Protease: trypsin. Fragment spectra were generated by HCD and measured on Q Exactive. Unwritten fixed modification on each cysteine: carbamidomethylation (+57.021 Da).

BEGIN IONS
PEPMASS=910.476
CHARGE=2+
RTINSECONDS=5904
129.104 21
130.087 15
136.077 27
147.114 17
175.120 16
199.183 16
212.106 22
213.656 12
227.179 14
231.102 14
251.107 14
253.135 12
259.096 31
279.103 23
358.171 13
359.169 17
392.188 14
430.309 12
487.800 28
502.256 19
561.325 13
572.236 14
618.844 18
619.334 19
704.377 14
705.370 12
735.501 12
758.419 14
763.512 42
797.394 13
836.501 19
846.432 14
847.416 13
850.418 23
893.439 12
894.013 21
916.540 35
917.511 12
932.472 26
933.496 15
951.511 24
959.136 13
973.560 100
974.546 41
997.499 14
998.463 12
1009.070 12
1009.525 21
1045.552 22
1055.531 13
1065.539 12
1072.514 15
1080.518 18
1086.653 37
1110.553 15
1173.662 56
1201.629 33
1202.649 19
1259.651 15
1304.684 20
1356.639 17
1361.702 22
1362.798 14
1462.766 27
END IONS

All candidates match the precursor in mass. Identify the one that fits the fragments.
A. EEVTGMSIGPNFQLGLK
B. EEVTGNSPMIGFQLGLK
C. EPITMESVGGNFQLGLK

A, which is EEVTGMSIGPNFQLGLK. In terms of matched b and y ions, the counts are 9 for A, 6 for B and 2 for C.

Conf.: 0.99
Peak assignments: y1-18 = 129.104; y1-17 = 130.087; y1 = 147.114; a2 = 231.102; b2 = 259.096; b3 = 358.171; y4 = 430.309; y8 = 916.540; y9 = 973.560; y10 = 1086.653; y11 = 1173.662; y12 = 1304.684; y13 = 1361.702; y14 = 1462.766